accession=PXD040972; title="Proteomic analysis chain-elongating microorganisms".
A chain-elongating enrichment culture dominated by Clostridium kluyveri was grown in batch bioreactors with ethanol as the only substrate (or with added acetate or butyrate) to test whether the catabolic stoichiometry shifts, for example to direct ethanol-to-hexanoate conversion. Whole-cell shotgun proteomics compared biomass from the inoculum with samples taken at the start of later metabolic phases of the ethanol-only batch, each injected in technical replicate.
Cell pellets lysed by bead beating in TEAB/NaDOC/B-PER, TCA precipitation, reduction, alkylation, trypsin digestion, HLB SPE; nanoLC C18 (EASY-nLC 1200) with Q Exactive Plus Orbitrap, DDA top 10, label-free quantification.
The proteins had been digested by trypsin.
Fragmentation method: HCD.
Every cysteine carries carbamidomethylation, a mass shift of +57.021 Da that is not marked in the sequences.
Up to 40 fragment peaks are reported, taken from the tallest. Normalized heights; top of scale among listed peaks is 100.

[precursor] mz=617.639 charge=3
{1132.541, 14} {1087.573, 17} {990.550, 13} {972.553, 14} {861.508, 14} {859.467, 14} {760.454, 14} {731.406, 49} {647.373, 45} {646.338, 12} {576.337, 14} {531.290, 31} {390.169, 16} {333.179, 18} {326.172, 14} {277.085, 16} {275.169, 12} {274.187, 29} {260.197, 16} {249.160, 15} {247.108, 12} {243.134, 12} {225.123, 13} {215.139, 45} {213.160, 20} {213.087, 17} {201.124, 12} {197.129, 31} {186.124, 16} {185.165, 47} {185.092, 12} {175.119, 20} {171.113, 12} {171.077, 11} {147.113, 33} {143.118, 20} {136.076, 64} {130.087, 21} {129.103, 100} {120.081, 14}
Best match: M(+15.99)EIMDKDLQSIQEVR [99%]
Modified residues: oxidation on M1
Chemical formula: C76H131N21O28S2
Calculated monoisotopic mass: 1849.8914 Da
Share of listed intensity explained: 26%
Backbone bonds with an ion: 9 of 14
Observed mass: 1849.895 Da
Order not fixed by the main ion series: M1-E2, M4-K6, S10-I11, Q12-E13
Peaks accounted for: y1+ = 175.119, y2+ = 274.187, y4+ = 531.290, y6+ = 731.406, y7+ = 859.467, y8+ = 972.553, y9+ = 1087.573, b2+ = 277.085, b3+ = 390.169, b2-CH4SO+ = 213.087, b3-CH4SO+ = 326.172